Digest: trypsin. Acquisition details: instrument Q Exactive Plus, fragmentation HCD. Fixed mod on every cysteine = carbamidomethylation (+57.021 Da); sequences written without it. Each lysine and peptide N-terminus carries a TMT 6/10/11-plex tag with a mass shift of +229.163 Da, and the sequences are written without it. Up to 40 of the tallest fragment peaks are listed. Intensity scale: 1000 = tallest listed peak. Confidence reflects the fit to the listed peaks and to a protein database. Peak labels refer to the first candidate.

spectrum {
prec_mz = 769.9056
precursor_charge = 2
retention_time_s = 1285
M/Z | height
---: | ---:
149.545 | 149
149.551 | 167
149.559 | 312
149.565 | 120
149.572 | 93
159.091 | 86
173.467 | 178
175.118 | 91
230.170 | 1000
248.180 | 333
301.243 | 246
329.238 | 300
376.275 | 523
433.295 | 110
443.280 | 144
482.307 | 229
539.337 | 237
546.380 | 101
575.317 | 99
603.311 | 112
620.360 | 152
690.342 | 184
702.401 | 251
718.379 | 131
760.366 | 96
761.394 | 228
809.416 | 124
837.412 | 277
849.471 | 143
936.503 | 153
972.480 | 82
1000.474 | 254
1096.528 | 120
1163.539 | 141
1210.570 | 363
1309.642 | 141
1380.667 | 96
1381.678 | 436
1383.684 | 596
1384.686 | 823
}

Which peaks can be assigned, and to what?
376.275  y1
539.337  y2
702.401  y3
849.471  y4
936.503  y5
1096.528  y6
1210.570  y7
329.238  b1
443.280  b2
603.311  b3
690.342  b4
837.412  b5
1000.474  b6
1163.539  b7
301.243  a1
575.317  a3
809.416  a5
972.480  a6
761.394  precursor-NH3(2+)
230.170  whole tag

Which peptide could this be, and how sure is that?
{"VNCSFYYK": "confident, 99%"}

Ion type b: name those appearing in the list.
b1, b2, b3, b4, b5, b6 and b7.

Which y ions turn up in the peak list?
y1, y2, y3, y4, y5, y6 and y7.

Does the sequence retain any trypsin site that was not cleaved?
No site was missed.